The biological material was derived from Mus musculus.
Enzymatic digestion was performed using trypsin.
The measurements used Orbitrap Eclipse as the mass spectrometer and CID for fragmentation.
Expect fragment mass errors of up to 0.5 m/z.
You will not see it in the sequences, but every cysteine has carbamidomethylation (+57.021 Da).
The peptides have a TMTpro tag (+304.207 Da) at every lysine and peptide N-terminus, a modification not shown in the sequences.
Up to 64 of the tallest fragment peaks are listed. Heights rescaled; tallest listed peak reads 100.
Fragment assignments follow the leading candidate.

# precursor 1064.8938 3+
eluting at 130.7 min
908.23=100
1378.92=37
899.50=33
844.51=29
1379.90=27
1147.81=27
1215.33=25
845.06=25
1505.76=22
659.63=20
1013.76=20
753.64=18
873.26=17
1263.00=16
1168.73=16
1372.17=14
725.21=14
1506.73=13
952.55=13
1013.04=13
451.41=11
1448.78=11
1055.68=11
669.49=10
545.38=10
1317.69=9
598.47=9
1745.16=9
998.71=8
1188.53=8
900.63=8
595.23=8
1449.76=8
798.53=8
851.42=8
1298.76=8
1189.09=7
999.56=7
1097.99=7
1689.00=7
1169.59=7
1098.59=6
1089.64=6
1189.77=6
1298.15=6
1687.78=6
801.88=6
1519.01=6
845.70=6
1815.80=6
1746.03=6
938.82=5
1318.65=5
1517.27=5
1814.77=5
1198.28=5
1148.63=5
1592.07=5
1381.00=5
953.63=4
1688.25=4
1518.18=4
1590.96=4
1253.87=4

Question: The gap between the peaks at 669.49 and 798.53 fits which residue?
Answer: The observed gap, 129.04, agrees with the residue mass of glutamate (E), 129.04.

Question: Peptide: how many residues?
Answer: The peptide has 23 residues.

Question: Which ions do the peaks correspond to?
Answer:
451.41: y1 +K
598.47: y2 +F
669.49: y3 +A
798.53: y4 +E
899.50: y5 +T
998.71: y6 +V
1055.68: y7 +G
1168.73: y8 +L
1378.92: y10 +PI
1590.96: y12 +PD
844.51: y13 2+ +P
1745.16: y14 +G
873.26: y14 2+
938.82: y15 2+ +M
851.42: b4
952.55: b5 +T
1089.64: b6 +H
545.38: b6 2+
1188.53: b7 +V
1317.69: b8 +E
659.63: b8 2+
1448.78: b9 +M
725.21: b9 2+
1505.76: b10 +G
753.64: b10 2+
801.88: b11 2+ +P
1814.77: b13 +PD
908.23: b13 2+
1013.04: b15 2+ +PI
1097.99: b17 2+ +LG
1147.81: b18 2+ +V
1198.28: b19 2+ +T
1263.00: b20 2+ +E
1298.15: b21 2+ +A
1372.17: b22 2+ +F
1253.87: b20-H2O 2+
900.63: y5 M+1
953.63: b5 M+1
1169.59: y8 M+1
1318.65: b8 M+1
1379.90: y10 M+1
1449.76: b9 M+1
1506.73: b10 M+1
1592.07: y12 M+1
1746.03: y14 M+1
1815.80: b13 M+1

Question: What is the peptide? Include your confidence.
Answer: SSWWTHVEMGPPDPILGVTEAFK (confident, 99%)

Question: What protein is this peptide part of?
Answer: Aspartate aminotransferase, mitochondrial (Got2, P05202), residues 30 to 52.